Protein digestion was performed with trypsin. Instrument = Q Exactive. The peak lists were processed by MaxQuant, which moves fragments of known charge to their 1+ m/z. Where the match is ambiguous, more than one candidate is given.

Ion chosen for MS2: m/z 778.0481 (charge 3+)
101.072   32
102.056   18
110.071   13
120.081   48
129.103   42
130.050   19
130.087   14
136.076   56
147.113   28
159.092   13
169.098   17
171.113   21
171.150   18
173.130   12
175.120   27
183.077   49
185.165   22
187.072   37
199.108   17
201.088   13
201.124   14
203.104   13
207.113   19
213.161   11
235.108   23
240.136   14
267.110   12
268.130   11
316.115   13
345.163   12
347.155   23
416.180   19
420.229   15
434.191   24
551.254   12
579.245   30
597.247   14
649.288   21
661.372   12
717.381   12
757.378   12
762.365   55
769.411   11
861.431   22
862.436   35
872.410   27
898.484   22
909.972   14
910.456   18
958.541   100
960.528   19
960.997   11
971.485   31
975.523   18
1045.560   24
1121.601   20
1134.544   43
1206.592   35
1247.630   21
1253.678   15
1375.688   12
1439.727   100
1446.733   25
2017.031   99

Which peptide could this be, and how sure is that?
(+42.01)-SADPTSTALAQLYVDEDKTHK
Confidence: 99%

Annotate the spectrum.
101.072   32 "Imm-Q"
102.056   18 "a1+"
110.071   13 "Imm-H"
120.081   48 "?"
129.103   42 "y1-H2O+"
130.050   19 "b1+"
130.087   14 "y1-NH3+"
136.076   56 "Imm-Y"
147.113   28 "y1+"
159.092   13 "?"
169.098   17 "?"
171.113   21 "?"
171.150   18 "?"
173.130   12 "?"
175.120   27 "?"
183.077   49 "b2-H2O+"
185.165   22 "?"
187.072   37 "?"
199.108   17 "?"
201.088   13 "b2+"
201.124   14 "?"
203.104   13 "?"
207.113   19 "?"
213.161   11 "?"
235.108   23 "?"
240.136   14 "?"
267.110   12 "?"
268.130   11 "?"
316.115   13 "b3+"
345.163   12 "?"
347.155   23 "?"
416.180   19 "?"
420.229   15 "?"
434.191   24 "?"
551.254   12 "?"
579.245   30 "?"
597.247   14 "?"
649.288   21 "?"
661.372   12 "?"
717.381   12 "?"
757.378   12 "y6+"
762.365   55 "?"
769.411   11 "?"
861.431   22 "?"
862.436   35 "?"
872.410   27 "y7+"
898.484   22 "?"
909.972   14 "y16++"
910.456   18 "?"
958.541   100 "?"
960.528   19 "?"
960.997   11 "?"
971.485   31 "y8+"
975.523   18 "?"
1045.560   24 "?"
1121.601   20 "?"
1134.544   43 "y9+"
1206.592   35 "?"
1247.630   21 "y10+"
1253.678   15 "?"
1375.688   12 "y11+"
1439.727   100 "?"
1446.733   25 "y12+"
2017.031   99 "y18+"